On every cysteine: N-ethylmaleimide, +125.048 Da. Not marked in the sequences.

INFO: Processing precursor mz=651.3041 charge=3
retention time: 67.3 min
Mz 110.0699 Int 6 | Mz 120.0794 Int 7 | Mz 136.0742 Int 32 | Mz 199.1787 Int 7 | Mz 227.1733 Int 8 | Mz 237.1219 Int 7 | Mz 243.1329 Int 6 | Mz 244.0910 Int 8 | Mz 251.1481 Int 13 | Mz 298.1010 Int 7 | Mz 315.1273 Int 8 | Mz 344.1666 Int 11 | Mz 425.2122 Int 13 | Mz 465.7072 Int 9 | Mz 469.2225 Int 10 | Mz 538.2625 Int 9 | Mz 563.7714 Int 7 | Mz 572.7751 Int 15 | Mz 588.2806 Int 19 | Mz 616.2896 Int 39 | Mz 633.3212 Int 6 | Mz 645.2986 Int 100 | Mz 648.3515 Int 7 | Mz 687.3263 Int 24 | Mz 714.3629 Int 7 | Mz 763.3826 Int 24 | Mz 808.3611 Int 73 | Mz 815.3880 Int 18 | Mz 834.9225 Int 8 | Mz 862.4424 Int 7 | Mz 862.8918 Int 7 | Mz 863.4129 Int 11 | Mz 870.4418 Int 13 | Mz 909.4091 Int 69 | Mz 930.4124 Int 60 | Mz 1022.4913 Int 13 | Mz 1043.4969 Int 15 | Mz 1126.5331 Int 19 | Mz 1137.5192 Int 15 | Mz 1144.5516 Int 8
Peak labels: 425.2122 y3 +YSR, 588.2806 y4 +Y, 645.2986 y5 +G, 808.3611 y6 +Y, 909.4091 y7 +T, 1022.4913 y8 +L, 1137.5192 y9 +D, 251.1481 b2 +HL, 469.2225 b4 +SM, 616.2896 b5 +F, 687.3263 b6 +A, 344.1666 b6++, 815.3880 b7 +Q, 930.4124 b8 +D, 465.7072 b8++, 1043.4969 b9 +L, 1144.5516 b10 +T, 572.7751 b10++, 1126.5331 b10-H2O, 563.7714 b10-H2O++, 244.0910 int QD, 315.1273 int AQD, 110.0699 imm(H), 120.0794 imm(F), 136.0742 imm(Y)
Putative peptide: HLSMFAQDLTYGYYSR, probability 0.99
Mods: none; Matched intensity: 82%; Cleavages seen: 11 of 15; Order not shown by the fragments: H1-L2, S3-M4, Y14-R16

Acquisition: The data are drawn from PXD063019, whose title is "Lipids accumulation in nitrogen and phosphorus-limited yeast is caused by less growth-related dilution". Species in the dataset: Yarrowia lipolytica and Rhodotorula toruloides. Digestion enzyme: trypsin. Peptides were fragmented with HCD.